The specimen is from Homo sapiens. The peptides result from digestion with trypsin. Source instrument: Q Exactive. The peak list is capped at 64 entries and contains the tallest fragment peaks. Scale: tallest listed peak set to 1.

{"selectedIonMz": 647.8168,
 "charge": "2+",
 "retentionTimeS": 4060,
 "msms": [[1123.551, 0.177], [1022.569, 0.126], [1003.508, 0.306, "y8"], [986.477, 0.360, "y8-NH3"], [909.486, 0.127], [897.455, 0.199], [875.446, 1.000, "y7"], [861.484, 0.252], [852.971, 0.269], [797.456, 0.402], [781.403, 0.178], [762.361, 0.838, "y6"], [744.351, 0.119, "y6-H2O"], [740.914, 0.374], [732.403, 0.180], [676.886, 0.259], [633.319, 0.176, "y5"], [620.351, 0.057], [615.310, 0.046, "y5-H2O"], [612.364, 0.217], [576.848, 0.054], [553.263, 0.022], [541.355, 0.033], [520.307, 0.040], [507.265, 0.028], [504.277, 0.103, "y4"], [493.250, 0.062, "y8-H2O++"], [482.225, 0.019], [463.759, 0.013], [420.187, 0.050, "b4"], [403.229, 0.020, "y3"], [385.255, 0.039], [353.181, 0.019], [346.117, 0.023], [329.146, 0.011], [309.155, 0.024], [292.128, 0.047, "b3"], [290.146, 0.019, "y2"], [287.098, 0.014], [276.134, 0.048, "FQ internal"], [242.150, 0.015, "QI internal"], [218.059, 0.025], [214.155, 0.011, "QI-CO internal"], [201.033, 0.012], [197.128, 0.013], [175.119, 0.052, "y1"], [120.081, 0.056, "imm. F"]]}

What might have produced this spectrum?
SGFQIEETIDR
Confidence: 0.99
Alternative assignments: none

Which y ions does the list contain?
y1, y2, y3, y4, y5, y6, y7 and y8.